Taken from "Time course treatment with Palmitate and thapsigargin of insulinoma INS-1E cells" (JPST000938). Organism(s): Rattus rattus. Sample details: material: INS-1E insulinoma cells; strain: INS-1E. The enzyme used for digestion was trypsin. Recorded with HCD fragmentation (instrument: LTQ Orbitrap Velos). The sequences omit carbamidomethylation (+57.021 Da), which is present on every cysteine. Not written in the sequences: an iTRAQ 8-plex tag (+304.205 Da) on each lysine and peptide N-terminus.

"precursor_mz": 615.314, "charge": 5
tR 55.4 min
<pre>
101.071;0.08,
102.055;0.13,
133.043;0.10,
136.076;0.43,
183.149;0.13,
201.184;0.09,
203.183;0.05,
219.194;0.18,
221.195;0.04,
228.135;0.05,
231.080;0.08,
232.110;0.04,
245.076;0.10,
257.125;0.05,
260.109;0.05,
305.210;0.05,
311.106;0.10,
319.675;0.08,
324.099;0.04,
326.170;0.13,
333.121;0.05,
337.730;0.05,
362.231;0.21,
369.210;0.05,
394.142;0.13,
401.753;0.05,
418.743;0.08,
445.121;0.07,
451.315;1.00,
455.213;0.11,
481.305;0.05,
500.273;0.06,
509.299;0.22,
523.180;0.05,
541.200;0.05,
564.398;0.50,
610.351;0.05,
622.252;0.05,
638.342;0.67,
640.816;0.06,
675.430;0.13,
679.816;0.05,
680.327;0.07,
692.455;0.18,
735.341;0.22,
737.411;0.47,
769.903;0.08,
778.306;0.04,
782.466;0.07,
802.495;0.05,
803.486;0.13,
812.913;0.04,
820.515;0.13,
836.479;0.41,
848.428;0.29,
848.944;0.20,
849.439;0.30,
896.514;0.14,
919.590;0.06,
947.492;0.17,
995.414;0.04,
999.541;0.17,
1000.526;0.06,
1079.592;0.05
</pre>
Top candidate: GFEVVYM(ox)TEPIDEYCVQQLK - 0.99
Chemical formula: C124[13C]14H214N30[15N]2O42S2
Calculated monoisotopic mass: 3071.5445 Da
Intensity explained: 71%
Annotated peaks: 101.071 (imm Q); 102.055 (imm E); 133.043 (imm C(cam)); 136.076 (imm Y); 228.135 (internal VQ); 232.110 (internal CV-CO); 245.076 (internal DE); 257.125 (internal QQ); 260.109 (internal CV); 305.210 (tag ion); 311.106 (internal YM(ox)); 324.099 (internal YC); 326.170 (internal PID); 362.231 (b1); 451.315 (y1); 455.213 (internal EPID); 481.305 (a2); 509.299 (b2); 541.200 (internal YM(ox)TE); 564.398 (y2); 610.351 (a3); 638.342 (b3); 675.430 (y3-NH3); 692.455 (y3); 737.411 (b4); 778.306 (internal PIDEYC); 802.495 (y4-H2O); 803.486 (y4-NH3); 820.515 (y4); 836.479 (b5); 848.944 (y11^2); 849.439 (y11^2+i); 919.590 (y5); 999.541 (b6)